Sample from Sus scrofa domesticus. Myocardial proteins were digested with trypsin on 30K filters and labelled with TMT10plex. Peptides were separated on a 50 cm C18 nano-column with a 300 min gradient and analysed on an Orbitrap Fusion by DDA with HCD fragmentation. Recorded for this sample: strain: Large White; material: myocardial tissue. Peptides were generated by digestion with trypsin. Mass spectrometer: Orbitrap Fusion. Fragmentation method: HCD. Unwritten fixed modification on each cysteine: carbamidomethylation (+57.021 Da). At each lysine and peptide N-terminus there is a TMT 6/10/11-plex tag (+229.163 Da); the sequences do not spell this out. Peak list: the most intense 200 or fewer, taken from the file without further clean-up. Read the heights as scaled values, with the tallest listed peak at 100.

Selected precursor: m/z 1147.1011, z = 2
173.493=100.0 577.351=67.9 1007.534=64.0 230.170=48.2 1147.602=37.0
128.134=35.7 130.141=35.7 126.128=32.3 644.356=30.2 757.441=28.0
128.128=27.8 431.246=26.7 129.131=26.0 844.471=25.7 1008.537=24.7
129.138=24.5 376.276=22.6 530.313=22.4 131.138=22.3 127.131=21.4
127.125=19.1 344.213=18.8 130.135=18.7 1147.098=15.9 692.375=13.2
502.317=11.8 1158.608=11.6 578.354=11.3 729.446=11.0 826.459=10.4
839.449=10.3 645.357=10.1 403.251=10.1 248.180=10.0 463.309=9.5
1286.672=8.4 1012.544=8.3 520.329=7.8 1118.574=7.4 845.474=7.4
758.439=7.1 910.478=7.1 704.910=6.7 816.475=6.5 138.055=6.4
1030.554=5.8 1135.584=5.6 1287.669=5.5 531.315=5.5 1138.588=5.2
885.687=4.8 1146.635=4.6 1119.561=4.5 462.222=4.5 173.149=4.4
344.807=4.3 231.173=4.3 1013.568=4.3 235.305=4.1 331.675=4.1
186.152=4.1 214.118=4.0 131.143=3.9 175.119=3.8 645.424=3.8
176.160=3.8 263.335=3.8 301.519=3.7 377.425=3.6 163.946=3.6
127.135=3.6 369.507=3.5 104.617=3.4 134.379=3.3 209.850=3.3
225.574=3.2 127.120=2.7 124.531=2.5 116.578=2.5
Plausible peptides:
1. NSVNLSWQQPAFDGGSK 99%
Precursor mass error: -1.2 ppm
Explained intensity: 81%
Backbone bonds with an ion: 16 of 16
Stretches of unproven order: none
What each peak is: y4 at 577.351; y8 at 1007.534; cleaved tag at 230.170; p 2+ 13C at 1147.602; reporter ion at 128.134; reporter ion at 130.141; reporter ion at 126.128; b4 at 644.356; b5 at 757.441; reporter ion at 128.128; b2 at 431.246; reporter ion at 129.131; b6 at 844.471; y8 13C at 1008.537; reporter ion at 129.138; y1 at 376.276; b3 at 530.313; reporter ion at 131.138; reporter ion at 127.131; reporter ion at 127.125; b1 at 344.213; reporter ion at 130.135; p 2+ at 1147.098; y5 at 692.375; a3 at 502.317; b8 at 1158.608; y4 13C at 578.354; a5 at 729.446; b6-H2O at 826.459; y6 at 839.449; b4 13C at 645.357; a2 at 403.251; y2 at 463.309; b9 at 1286.672; b7-H2O at 1012.544; y3 at 520.329; y9-NH3 at 1118.574; b6 13C at 845.474; b5 13C at 758.439; y7 at 910.478; a6 at 816.475; b7 at 1030.554; y9 at 1135.584; b9 13C at 1287.669; b3 13C at 531.315; p-NH3 2+ at 1138.588; cleaved tag 13C at 231.173; VN internal at 214.118; reporter ion at 131.143; reporter ion at 127.135; reporter ion at 127.120